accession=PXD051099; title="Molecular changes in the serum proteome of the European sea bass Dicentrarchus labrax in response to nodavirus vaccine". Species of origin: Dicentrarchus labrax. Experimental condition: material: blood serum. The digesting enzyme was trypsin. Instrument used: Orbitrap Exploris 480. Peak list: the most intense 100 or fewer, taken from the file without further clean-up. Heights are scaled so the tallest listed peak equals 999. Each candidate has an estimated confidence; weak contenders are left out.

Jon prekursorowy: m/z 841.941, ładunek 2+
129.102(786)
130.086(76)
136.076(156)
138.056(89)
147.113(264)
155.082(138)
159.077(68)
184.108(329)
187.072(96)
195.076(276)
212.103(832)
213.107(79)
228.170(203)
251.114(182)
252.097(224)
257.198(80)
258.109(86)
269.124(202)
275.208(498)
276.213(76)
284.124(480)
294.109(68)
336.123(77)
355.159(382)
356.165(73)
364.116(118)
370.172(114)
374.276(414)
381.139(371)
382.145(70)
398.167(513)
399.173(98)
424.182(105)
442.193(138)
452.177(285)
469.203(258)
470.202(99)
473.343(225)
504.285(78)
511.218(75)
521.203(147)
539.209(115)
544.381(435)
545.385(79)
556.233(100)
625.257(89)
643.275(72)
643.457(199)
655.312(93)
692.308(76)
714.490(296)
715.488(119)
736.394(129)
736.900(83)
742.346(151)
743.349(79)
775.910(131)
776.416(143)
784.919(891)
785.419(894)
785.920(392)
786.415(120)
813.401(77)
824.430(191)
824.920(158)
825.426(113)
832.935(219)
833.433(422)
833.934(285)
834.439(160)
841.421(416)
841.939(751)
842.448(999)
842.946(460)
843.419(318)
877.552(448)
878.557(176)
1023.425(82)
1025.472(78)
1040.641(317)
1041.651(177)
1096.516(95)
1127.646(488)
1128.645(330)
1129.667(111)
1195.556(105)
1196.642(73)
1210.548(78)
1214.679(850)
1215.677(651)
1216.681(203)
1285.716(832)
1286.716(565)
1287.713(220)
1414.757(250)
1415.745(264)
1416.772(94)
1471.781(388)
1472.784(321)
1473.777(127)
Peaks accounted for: [(147.113, "y1 +K"), (275.208, "y2 +K"), (374.276, "y3 +V"), (473.343, "y4 +V"), (544.381, "y5 +A"), (714.490, "y7 +AV"), (877.552, "y8 +Y"), (1127.646, "y10 +SY"), (1214.679, "y11 +S"), (1285.716, "y12 +A"), (1414.757, "y13 +E"), (1471.781, "y14 +G"), (736.394, "y14^2"), (784.919, "y15^2 +P"), (212.103, "b2 +NP"), (269.124, "b3 +G"), (398.167, "b4 +E"), (469.203, "b5 +A"), (556.233, "b6 +S"), (1210.548, "b12"), (129.102, "y1-18"), (130.086, "y1-17"), (257.198, "y2-18"), (775.910, "y15-18^2"), (195.076, "b2-17"), (251.114, "b3-18"), (252.097, "b3-17"), (381.139, "b4-17"), (452.177, "b5-17"), (539.209, "b6-17"), (625.257, "b7-18"), (184.108, "a2"), (370.172, "a4"), (832.935, "precursor-18^2"), (833.433, "precursor-17^2"), (841.939, "precursor^2"), (155.082, "internal PG"), (159.077, "internal AS"), (187.072, "internal GE"), (228.170, "internal VK"), (258.109, "internal GEA"), (284.124, "internal PGE"), (355.159, "internal PGEA"), (442.193, "internal PGEAS"), (136.076, "imm Y"), (213.107, "b2+i"), (276.213, "y2+i"), (356.165, "internal PGEA+i"), (382.145, "b4-17+i"), (399.173, "b4+i"), (470.202, "b5+i"), (545.385, "y5+i"), (715.488, "y7+i"), (736.900, "y14^2+i"), (776.416, "y15-18^2+i"), (785.419, "y15^2+i"), (785.920, "y15^2+2i"), (786.415, "y15^2+3i"), (833.934, "precursor-17^2+i"), (834.439, "precursor-17^2+2i"), (842.448, "precursor^2+i"), (842.946, "precursor^2+2i"), (878.557, "y8+i"), (1128.645, "y10+i"), (1215.677, "y11+i"), (1216.681, "y11+2i"), (1286.716, "y12+i"), (1287.713, "y12+2i"), (1472.784, "y14+i"), (1473.777, "y14+2i")]
Potential peptides:
1. NPGEASSYYAVAVVKK - secure, 99%
Chemical formula: C76H119N19O24 | Monoisotopic mass: 1681.8675 Da | Intensity explained: 84% | Protein match: Serotransferrin (C3TVB1) | Location: 422-437 | Taxon: Dicentrarchus labrax | Cleavage: one end was not made by the enzyme